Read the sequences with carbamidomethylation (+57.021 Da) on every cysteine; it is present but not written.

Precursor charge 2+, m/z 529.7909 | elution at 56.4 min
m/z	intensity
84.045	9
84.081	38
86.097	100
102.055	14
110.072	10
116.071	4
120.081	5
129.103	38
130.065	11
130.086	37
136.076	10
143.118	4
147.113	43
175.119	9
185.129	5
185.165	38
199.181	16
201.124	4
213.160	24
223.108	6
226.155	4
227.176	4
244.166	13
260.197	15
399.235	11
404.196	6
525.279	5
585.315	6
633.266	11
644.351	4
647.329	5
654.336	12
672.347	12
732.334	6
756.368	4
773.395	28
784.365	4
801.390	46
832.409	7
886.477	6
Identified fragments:
84.081,imm K-NH3
86.097,imm L/I
129.103,y1-H2O
130.086,y1-NH3
147.113,y1
185.165,a2
199.181,int IL-CO
213.160,b2
226.155,y2-H2O
227.176,int IL
244.166,y2
404.196,y3
633.266,y6
732.334,y7
First choice: VILVGGDCPK at M+1 [fairly confident]
Elemental formula: C46H80N12O14S
Share of listed intensity explained: 60%
Backbone bonds with an ion: 6 of 9
Precursor neutral mass: 1057.567 Da (M+1 peak)

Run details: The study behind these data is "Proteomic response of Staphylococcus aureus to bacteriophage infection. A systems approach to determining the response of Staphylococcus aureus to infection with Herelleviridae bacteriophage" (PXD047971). Sample: Staphylococcus aureus. The study asks how a phage-resistant clinical Staphylococcus aureus strain of sequence type 239 responds to infection with a Herelleviridae phage. Exponential cultures were either infected with phage vB_SauM-515A1 at MOI 10 or left uninfected for 30 min, in three biological replicates, and analysed by proteomics alongside transcriptomics. Sample conditions: strain: SA191REV (sequence type 239); material: cells; medium: LB. Protein digestion was performed with trypsin. The measurements were made on Q Exactive HF.